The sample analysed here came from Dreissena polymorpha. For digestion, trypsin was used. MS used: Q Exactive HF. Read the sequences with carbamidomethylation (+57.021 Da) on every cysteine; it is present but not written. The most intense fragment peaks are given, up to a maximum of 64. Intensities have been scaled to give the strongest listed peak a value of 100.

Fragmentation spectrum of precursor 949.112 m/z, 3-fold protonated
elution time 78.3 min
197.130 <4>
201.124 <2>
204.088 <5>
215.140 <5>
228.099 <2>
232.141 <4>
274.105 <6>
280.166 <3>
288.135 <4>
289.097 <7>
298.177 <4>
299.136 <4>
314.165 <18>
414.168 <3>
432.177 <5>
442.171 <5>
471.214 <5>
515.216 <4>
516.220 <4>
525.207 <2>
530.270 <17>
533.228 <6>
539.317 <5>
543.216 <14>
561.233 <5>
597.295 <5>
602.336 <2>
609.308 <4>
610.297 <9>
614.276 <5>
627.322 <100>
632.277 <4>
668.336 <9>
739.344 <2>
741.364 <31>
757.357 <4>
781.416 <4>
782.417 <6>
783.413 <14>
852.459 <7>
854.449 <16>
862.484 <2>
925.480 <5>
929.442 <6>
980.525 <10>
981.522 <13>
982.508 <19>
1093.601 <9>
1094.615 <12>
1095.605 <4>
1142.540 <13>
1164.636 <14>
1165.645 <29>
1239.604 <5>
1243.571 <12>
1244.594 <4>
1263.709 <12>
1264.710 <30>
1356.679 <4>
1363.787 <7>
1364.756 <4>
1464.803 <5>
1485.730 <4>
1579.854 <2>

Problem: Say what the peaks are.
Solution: 197.130: PV internal | 201.124: VT internal | 215.140: TL internal | 232.141: y2 | 274.105: b3 | 280.166: TPV-H2O internal | 288.135: TW internal | 289.097: QC internal | 298.177: TPV internal | 299.136: PSN internal | 314.165: y6^2 | 442.171: b4-H2O | 530.270: y5 | 539.317: PVTLQ internal | 543.216: b5-H2O | 561.233: b5 | 609.308: y6-H2O | 610.297: y6-NH3 | 627.322: y6 | 739.344: b7-H2O | 741.364: y7 | 757.357: b7 | 854.449: y8 | 925.480: y9 | 982.508: y10 | 1142.540: y11 | 1356.679: y13 | 1485.730: y14

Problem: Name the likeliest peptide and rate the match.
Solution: DGTWTPVTLQCTELTCGALNPPSNGR
P(correct): 0.99

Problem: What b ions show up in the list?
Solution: b3, b5 and b7.